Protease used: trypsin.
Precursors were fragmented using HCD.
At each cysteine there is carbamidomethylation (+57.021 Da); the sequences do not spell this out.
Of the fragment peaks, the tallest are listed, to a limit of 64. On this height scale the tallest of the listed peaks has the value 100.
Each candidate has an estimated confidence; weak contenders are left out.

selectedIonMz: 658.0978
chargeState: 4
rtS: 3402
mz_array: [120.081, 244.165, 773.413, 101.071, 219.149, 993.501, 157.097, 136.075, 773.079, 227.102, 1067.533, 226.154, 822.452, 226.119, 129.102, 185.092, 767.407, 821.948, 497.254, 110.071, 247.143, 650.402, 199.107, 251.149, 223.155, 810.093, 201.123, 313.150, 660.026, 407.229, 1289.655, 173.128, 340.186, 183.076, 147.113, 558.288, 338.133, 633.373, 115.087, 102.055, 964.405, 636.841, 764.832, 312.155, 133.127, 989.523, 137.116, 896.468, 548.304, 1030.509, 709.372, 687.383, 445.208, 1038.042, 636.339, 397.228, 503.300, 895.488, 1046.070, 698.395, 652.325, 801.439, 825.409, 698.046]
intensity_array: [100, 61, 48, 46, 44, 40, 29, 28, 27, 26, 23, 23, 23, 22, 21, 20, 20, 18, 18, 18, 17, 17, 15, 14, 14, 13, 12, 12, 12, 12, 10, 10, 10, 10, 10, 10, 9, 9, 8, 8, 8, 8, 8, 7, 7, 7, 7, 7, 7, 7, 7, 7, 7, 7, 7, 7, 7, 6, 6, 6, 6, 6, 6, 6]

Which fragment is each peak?
147.113	y_1 +K
244.165	y_2 +P
407.229	y_3 +Y
767.407	y_6 +FNV
993.501	y_8 +PE
497.254	y_8 2+
1289.655	y_11 +PAQ
709.372	y_12 2+ +K
773.413	y_13 2+ +K
821.948	y_14 2+ +P
548.304	y_14 3+
895.488	y_15 2+ +F
989.523	y_17 2+ +ST
660.026	y_17 3+
1046.070	y_18 2+ +L
773.079	y_20 3+ +PE
636.339	y_22 4+ +PQ
185.092	b_2 +SP
313.150	b_3 +Q
652.325	b_6 +PEL
129.102	y_1-H2O
226.154	y_2-H2O
157.097	a_2
173.128	internal-LS-CO
199.107	internal-PE-CO
201.123	internal-LS
226.119	internal-PQ
227.102	internal-PE
340.186	internal-PEL
650.402	internal-PKKPAQ
101.071	imm. Q
102.055	imm. E
120.081	imm. F
136.075	imm. Y
822.452	y_14 2+ isotope

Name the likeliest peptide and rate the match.
1) SPQPELSTFPKKPAQPEFNVYPK: confident